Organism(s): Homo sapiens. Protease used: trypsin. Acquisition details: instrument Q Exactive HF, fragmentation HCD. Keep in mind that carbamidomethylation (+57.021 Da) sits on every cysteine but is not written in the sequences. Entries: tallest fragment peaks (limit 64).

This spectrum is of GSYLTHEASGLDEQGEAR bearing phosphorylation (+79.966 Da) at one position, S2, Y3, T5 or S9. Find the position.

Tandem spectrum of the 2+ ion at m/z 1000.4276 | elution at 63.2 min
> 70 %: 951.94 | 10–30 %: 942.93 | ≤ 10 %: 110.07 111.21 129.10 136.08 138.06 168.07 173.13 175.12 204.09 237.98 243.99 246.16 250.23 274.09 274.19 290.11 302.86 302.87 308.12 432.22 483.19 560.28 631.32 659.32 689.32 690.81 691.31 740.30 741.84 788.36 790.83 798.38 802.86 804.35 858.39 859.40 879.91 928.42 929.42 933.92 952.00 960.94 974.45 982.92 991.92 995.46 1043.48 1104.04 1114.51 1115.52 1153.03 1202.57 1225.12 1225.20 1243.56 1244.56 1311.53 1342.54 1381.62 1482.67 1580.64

Checked against b6 at 659.32, b7 at 788.36 and b8 at 859.40: S9 fits, no fit for T5. b6 at 659.32, b7 at 788.36 and b8 at 859.40: consistent with S9, not with Y3. A fit to b6 at 659.32, b7 at 788.36 and b8 at 859.40 is obtained with S9 and not with S2. Site assignment: S9 (GSYLTHEAS(+79.97)GLDEQGEAR).

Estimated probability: 99%
Matched peaks:
- 991.92: prec-NH3²⁺
- 175.12: y1
- 689.32: y6
- 859.40: b8
- 1114.51: y11-H3PO4
- 974.45: y9
- 659.32: b6
- 246.16: y2
- 788.36: b7
- 929.42: b9-H3PO4 13C
- 928.42: b9-H3PO4
- 804.35: y7
- 290.11: b3-H2O
- 560.28: y5
- 136.08: Y immonium
- 1043.48: y10-H3PO4
- 110.07: H immonium
- 631.32: a6
- 690.81: y13-H3PO4²⁺
- 308.12: b3
- 1243.56: y12-H3PO4
- 1311.53: b12
- 432.22: y4